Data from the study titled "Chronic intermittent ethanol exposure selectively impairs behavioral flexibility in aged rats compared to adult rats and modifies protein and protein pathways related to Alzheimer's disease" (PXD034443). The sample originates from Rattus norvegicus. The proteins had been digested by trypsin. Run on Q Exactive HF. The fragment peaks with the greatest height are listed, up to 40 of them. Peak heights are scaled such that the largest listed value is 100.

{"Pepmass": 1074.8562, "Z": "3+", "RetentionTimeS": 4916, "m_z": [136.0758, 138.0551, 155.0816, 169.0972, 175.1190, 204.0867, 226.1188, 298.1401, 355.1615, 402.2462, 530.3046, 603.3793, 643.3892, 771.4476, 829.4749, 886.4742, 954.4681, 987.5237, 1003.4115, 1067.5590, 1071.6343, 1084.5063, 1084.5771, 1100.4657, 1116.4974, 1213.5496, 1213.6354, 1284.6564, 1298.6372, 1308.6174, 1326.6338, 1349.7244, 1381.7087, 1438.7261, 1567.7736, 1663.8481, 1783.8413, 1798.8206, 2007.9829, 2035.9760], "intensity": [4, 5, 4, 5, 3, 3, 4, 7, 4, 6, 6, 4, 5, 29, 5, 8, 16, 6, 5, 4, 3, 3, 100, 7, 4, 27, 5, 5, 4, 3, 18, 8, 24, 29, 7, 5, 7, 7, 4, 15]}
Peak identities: y11 = 1084.5771 | y8 = 771.4476 | y15 = 1438.7261 | b11 = 1213.5496 | y14 = 1381.7087 | b12 = 1326.6338 | y9 = 886.4742 | int PAE = 298.1401 | y18 = 1783.8413 | y16 = 1567.7736 | y10 = 987.5237 | y4 = 402.2462 | y5 = 530.3046 | y6 = 643.3892 | int PA = 169.0972 | y13 = 1284.6564 | y11-NH3 = 1067.5590 | a12 = 1298.6372 | int GPA = 226.1188 | immonium Y = 136.0758 | int GP = 155.0816 | int EGPA = 355.1615 | b10 = 1084.5063 | b12-H2O = 1308.6174 | y1 = 175.1190
Ranking:
- LPHNATTGYEELLSEEGPAEPTDGALQGGLR, firm
Mods: none
Precursor mass error: -0.3 ppm
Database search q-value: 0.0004
Measured neutral mass: 3221.547 Da
Stretches of unproven order: L1-E10, S14-E15, A19-E20, G24-A25, G28-L30